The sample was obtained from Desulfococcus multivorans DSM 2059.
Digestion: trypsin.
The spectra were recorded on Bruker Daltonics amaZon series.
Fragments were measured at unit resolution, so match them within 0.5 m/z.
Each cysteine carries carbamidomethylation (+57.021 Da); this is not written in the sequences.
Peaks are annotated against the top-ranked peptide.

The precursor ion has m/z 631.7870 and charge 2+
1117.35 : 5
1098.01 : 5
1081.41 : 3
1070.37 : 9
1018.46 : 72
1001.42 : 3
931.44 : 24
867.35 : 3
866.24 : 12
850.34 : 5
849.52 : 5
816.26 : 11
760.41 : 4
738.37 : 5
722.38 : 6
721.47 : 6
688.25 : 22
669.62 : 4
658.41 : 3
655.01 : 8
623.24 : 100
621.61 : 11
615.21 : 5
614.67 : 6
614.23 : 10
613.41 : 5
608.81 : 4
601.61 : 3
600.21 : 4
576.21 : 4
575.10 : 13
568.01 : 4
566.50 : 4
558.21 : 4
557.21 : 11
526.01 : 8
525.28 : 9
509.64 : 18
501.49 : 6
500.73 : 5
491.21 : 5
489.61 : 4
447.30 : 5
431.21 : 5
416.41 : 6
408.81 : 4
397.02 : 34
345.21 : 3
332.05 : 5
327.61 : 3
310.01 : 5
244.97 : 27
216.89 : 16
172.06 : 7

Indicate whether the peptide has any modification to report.
No.

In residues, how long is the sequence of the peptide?
Number of residues: 10.

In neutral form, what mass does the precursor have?
1261.559 Da = 2 × (m/z − 1.00728).

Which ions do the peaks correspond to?
m/z 310.01: y2
m/z 397.02: y3
m/z 525.28: y4
m/z 688.25: y5
m/z 816.26: y6
m/z 931.44: y7
m/z 1018.46: y8
m/z 509.64: y8²⁺
m/z 244.97: b2
m/z 332.05: b3
m/z 575.10: b5
m/z 866.24: b7
m/z 216.89: a2
m/z 557.21: b5-H2O or y9-H2O²⁺
m/z 576.21: b5+i
m/z 867.35: b7+i

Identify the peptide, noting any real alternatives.
MLSDQYQSYK (0.99)